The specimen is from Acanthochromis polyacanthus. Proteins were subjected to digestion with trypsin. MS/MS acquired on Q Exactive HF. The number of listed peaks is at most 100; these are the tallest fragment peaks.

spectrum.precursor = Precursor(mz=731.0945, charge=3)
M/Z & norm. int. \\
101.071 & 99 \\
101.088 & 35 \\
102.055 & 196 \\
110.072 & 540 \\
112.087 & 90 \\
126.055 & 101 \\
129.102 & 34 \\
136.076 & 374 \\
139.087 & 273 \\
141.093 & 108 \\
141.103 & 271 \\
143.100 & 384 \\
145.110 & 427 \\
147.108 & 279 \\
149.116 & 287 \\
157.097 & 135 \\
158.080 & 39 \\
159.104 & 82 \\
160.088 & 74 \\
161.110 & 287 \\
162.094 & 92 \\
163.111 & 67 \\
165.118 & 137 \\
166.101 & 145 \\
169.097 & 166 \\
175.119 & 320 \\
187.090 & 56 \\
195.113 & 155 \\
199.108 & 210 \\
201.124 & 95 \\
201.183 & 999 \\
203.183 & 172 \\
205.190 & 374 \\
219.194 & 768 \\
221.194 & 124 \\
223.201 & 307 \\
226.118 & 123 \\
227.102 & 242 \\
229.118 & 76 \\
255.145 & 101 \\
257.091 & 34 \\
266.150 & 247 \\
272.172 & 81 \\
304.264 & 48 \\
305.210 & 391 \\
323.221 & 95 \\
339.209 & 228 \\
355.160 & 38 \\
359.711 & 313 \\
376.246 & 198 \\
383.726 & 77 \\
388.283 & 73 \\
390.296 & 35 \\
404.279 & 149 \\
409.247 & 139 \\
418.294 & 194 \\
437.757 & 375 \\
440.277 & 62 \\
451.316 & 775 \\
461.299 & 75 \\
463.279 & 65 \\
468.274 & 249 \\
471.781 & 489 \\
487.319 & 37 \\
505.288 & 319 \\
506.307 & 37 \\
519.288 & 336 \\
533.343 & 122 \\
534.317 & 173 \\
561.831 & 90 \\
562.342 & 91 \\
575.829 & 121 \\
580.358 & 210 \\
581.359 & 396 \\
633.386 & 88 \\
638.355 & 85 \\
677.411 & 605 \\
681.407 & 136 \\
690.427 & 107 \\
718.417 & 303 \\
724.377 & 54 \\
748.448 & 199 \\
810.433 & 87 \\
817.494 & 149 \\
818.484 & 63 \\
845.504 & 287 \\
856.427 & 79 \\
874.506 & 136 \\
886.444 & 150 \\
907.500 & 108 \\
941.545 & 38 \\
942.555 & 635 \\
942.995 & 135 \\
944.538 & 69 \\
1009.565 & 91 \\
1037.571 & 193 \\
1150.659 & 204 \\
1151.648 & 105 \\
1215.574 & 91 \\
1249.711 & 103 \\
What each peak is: [(451.32, "y1"), (580.36, "y2"), (677.41, "y3"), (339.21, "y3^2"), (748.45, "y4"), (845.50, "y5"), (942.56, "y6"), (471.78, "y6^2"), (468.27, "b1"), (581.36, "b2"), (718.42, "b3"), (359.71, "b3^2"), (817.49, "b4"), (409.25, "b4^2"), (874.51, "b5"), (437.76, "b5^2"), (1037.57, "b6"), (519.29, "b6^2"), (1150.66, "b7"), (575.83, "b7^2"), (1249.71, "b8"), (562.34, "y2-H2O"), (440.28, "a1"), (690.43, "a3"), (266.15, "int. PPA"), (102.06, "immonium E"), (110.07, "immonium H"), (136.08, "immonium Y"), (305.21, "intact tag")]
Hits:
1. (itraq8)-YLHVGYIVPPAPEK(itraq8) | secure
Monoisotopic mass: 2190.2662 Da
Precursor error: -2.1 ppm
Cleavages seen: 13 of 13